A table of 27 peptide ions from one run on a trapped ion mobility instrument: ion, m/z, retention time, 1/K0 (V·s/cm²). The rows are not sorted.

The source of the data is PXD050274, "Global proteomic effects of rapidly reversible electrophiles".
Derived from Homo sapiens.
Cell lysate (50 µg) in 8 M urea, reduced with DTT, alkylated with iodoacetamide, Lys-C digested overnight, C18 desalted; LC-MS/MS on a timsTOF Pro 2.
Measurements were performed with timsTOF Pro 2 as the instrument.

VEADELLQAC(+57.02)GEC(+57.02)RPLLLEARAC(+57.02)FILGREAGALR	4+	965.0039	51.3	1.126
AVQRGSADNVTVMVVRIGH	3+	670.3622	29.9	0.930
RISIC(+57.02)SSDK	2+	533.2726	17.0	0.825
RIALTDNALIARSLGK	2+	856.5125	31.9	1.092
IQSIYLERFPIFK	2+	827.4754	41.1	1.080
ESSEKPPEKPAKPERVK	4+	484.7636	12.7	0.774
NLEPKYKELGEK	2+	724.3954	20.1	1.007
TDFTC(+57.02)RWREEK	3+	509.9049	22.2	0.737
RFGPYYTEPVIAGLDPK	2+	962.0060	36.6	1.133
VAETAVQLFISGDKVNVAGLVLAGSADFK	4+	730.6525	51.1	0.999
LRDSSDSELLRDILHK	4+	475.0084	32.9	0.717
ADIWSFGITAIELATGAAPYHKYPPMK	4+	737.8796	53.5	0.967
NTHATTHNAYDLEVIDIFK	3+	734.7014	38.7	0.948
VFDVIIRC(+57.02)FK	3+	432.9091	37.0	0.751
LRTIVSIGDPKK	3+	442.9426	23.7	0.780
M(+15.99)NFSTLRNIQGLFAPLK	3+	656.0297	42.6	0.870
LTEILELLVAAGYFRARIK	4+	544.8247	50.6	0.808
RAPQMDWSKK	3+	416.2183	18.5	0.708
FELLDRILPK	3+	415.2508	39.9	0.731
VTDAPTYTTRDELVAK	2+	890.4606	24.3	1.118
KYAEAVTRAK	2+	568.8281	13.1	0.882
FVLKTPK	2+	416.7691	22.9	0.788
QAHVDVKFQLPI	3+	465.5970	38.3	0.737
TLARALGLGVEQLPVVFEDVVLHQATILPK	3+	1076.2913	54.9	1.233
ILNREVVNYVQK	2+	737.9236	25.5	1.008
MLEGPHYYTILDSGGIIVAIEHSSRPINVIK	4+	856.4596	44.9	1.067
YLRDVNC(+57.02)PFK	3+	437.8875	25.3	0.707